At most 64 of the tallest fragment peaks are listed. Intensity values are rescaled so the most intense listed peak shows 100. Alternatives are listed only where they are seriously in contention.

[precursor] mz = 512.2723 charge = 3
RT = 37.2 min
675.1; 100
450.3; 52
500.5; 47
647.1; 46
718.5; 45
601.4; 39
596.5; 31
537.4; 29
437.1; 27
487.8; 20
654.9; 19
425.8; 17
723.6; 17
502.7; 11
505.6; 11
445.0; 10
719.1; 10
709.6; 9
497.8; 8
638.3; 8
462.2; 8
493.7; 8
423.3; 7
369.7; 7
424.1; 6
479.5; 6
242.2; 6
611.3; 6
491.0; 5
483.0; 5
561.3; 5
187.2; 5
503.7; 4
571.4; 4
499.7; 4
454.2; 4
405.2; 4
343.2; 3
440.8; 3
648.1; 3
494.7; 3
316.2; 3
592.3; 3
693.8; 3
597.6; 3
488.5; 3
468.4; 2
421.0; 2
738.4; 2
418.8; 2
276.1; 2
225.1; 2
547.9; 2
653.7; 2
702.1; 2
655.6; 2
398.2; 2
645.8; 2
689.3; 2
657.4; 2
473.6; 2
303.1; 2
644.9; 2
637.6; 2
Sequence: VSFQVESARVEQR - confident, 99%
Modifications: none
Formula: C65H107N21O22
Calculated mass: 1533.7900 Da
Precursor error: +3.3 ppm
Explained intensity: 45%
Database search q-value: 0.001
Protein: DNA-directed RNA polymerase subunit alpha (rpoA, A0A1E7YTV7)
Residues: 179-191
Neutral mass: 1533.795 Da
Assignments:
b2	187.2
y2	303.1
y11+++	450.3
b4	462.2
y8++	487.8
b9++	502.7
y9++	537.4
b5	561.3
y10++	601.4
y11++	675.1
y12-H2O++	709.6
y12++	718.5

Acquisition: Taxon: Acidithiobacillus caldus. Experimental condition: strain: DSM 8584; genome: GCF_000175575.2; setting: axenic continuous culture, 38 °C; medium: Mackintosh basal salt medium with 5 mM potassium tetrathionate, pH 2.0. The proteins underwent trypsin digestion. The mass spectrometer used was LTQ Orbitrap Elite, with CID as the fragmentation method. Low-resolution MS/MS; allow 0.5 m/z on fragment masses.